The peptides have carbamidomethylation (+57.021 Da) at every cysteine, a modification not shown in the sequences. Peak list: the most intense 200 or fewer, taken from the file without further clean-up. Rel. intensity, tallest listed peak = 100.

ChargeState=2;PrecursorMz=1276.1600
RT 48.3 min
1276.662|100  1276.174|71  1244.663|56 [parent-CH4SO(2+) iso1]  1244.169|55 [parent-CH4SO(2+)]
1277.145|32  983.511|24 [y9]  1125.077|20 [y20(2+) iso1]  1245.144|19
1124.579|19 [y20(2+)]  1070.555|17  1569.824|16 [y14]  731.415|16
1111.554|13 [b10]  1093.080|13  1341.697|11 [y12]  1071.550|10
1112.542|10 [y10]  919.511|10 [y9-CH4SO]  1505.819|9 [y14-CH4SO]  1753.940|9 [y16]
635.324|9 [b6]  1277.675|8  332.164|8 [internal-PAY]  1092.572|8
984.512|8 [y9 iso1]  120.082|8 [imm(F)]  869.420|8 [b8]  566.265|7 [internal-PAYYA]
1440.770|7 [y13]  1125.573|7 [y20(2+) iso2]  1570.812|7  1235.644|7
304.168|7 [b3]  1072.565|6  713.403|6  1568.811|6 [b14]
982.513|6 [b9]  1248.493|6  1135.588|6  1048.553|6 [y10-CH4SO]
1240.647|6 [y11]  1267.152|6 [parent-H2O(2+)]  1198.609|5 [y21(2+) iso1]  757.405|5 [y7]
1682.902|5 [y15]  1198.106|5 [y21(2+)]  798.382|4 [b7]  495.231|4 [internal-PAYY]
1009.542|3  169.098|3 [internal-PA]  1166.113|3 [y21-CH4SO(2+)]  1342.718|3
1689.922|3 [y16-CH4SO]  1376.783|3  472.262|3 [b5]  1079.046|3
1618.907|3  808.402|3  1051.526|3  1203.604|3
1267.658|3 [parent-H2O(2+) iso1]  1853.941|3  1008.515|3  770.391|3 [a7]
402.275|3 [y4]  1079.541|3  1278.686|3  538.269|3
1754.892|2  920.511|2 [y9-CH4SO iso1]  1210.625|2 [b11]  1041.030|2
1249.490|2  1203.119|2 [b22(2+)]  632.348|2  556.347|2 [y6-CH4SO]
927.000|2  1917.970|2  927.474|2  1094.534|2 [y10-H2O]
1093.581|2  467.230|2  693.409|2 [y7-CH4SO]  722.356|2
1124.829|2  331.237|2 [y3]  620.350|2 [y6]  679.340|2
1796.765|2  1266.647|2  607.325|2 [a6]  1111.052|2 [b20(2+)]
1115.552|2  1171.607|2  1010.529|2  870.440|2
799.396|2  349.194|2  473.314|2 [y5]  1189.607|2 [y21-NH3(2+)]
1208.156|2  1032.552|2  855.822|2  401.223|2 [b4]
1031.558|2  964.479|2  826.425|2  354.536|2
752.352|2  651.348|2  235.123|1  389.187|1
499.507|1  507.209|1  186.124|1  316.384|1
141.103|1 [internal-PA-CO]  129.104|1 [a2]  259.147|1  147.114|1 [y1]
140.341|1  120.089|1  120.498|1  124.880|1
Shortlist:
1. GVFPAYYAIEVTKEPEHM(ox)AALAK (confident, 99%)
Modifications: oxidation on M18 | Elemental formula: C118H179N27O34S | Mass error: +8.9 ppm | Matched intensity: 50% | Organism: Homo sapiens | Measured neutral mass: 2550.305 Da | Residues the ladder does not order: G1-V2, P15-E16, L21-A22

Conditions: Species of origin: Homo sapiens. Proteins were subjected to digestion with trypsin. Precursors were fragmented using HCD.